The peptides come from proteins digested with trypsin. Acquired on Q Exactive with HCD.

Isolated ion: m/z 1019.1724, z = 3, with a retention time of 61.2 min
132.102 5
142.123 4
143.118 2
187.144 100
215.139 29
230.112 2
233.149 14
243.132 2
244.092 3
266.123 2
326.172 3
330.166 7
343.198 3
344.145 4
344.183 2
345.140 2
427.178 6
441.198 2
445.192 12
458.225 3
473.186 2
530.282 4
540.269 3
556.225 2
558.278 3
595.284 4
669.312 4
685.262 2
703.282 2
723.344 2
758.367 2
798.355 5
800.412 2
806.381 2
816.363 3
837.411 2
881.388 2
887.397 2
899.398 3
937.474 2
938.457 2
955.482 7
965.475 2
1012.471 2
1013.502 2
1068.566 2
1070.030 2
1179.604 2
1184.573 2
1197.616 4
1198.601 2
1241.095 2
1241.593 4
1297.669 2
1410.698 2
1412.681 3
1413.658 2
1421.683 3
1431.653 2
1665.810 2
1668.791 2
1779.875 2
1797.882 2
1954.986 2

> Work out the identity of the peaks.
132.102,y_1
233.149,y_2
955.482,y_8
1068.566,y_9
1197.616,y_10
1410.698,y_12
1668.791,y_14
1954.986,y_17
1013.502,y_18^2
1070.030,y_19^2
215.139,b_2
330.166,b_3
445.192,b_4
558.278,b_5
816.363,b_7
343.198,y_3-H2O
344.183,y_3-NH3
458.225,y_4-H2O
800.412,y_7-H2O
937.474,y_8-H2O
938.457,y_8-NH3
1179.604,y_10-H2O
1779.875,y_15-NH3
1241.095,y_22-NH3^2
1297.669,y_23-NH3^2
1412.681,y_25-NH3^2
427.178,b_4-H2O
540.269,b_5-H2O
669.312,b_6-H2O
798.355,b_7-H2O
899.398,b_8-H2O
1012.471,b_9-H2O
1241.593,b_12-H2O
187.144,a_2
530.282,a_5
230.112,int(QT)
243.132,int(LE)
244.092,int(EN)
266.123,int(HQ)
344.145,int(IDD)
345.140,int(DQT)
473.186,int(DDLE)

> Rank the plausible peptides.
1. TIDDLEETLASAKEENVEIHQTLDQTL (99%)

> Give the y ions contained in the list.
y1, y2, y8, y9, y10, y12, y14, y17, y18 and y19.

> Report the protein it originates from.
Isoform 2 of Tropomyosin beta chain (Tpm2, P58774-2), residues 252 to 278.

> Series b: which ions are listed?
b2, b3, b4, b5 and b7.

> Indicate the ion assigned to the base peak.
m/z 187.144 is identified as a_2, representing the first 2 residues (TI), charge 1+, minus CO.